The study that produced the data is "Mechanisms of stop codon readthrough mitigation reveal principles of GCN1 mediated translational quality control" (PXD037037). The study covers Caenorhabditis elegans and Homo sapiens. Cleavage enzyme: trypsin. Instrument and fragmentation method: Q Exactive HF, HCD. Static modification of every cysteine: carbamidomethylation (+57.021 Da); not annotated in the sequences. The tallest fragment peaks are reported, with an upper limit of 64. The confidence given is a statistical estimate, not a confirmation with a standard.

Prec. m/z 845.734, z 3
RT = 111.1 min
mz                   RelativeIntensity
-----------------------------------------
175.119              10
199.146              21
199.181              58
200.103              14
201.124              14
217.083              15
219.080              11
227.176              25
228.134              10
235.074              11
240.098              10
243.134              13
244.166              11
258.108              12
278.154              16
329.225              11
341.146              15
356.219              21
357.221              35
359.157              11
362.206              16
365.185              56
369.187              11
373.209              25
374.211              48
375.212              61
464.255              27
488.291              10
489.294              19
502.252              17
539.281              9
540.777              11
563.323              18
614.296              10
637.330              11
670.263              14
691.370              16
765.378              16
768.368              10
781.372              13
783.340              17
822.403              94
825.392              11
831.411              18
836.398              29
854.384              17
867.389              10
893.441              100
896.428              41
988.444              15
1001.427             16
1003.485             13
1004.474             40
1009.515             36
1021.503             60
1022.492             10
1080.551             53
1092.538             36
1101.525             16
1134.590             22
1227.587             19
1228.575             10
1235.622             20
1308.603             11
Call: LISGEHMGALAM[+15.9949]SEAQAGSDVVSMK (0.99)
Explained intensity: 60%
Bond coverage: 17 of 24
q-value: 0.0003
Protein: Isovaleryl-CoA dehydrogenase, mitochondrial (ivd-1, G5EEH6)
Protein positions: 150-174
Observed mass: 2534.180 Da
Order taken from the database: S3-H6, S13-E14, S19-D20, M24-K25
Peak identities:
m/z 199.15: int(VV)
m/z 199.18: a2
m/z 200.10: int(AQ)
m/z 201.12: int(IS)
m/z 217.08: int(SE)
m/z 219.08: int(AM[+15.9949])
m/z 227.18: b2
m/z 235.07: int(M[+15.9949]S)
m/z 278.15: y2
m/z 359.16: int(GSDV)
m/z 365.19: y3
m/z 464.26: y4
m/z 502.25: y10-18^2
m/z 540.78: b11^2
m/z 563.32: y5
m/z 614.30: b12^2
m/z 637.33: b6
m/z 765.38: y7
m/z 768.37: b7
m/z 822.40: y8
m/z 825.39: b8
m/z 893.44: y9
m/z 896.43: b9
m/z 1003.49: y10-18
m/z 1004.47: y10-17
m/z 1009.52: b10
m/z 1021.50: y10
m/z 1080.55: b11
m/z 1092.54: y11
m/z 1227.59: b12
m/z 1308.60: y13